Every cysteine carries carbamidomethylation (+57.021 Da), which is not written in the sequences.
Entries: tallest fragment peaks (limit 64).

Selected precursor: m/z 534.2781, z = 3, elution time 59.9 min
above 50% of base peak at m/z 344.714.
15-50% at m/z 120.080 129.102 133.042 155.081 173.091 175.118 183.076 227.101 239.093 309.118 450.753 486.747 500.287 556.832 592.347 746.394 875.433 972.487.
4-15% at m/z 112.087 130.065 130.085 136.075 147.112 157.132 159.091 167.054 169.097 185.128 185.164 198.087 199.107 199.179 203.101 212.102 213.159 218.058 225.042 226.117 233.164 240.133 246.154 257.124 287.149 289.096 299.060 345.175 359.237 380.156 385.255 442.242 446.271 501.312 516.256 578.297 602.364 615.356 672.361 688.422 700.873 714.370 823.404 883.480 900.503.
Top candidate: EAGCAIVPDFRPLR
Est. probability: 99%
Mods: only the fixed ones
Chemical formula: C70H113N21O20S
Backbone bonds with an ion: 9 of 13
Source protein: Phospholipase D Active site motif family protein (cls, A0A0K2GBV4)
Residues: 146-159
Observed mass: 1599.812 Da
Assigned peaks: R-NH3 immonium (112.087) | F immonium (120.080) | C(cam) immonium (133.042) | internal-AI-CO (157.132) | a2 (173.091) | y1 (175.118) | b2-H2O (183.076) | internal-AI (185.128) | internal-IV-CO (185.164) | internal-IV (213.159) | internal-GC (218.058) | internal-AGC (289.096) | y5^2+ (344.714) | y3 (385.255) | y7-NH3^2+ (442.242) | y7^2+ (450.753) | y8^2+ (500.287) | internal-PDFR (516.256) | y9^2+ (556.832) | y10^2+ (592.347) | y11^2+ (672.361) | y5 (688.422) | y12^2+ (700.873) | y7-NH3 (883.480) | y7 (900.503)

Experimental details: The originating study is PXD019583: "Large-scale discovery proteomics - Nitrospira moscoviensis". This sample is of Nitrospira moscoviensis origin. Sample details: run type: fraction series; strain: M-1; genome: NZ_CP011801.1; material: cells; medium: NOB mineral salts medium with nitrite; setting: membrane bioreactor, steady state; extract: soluble protein fraction, high pH reversed-phase fractionated; fraction: high pH fraction 6. Enzyme: trypsin. MS instrument: Q Exactive.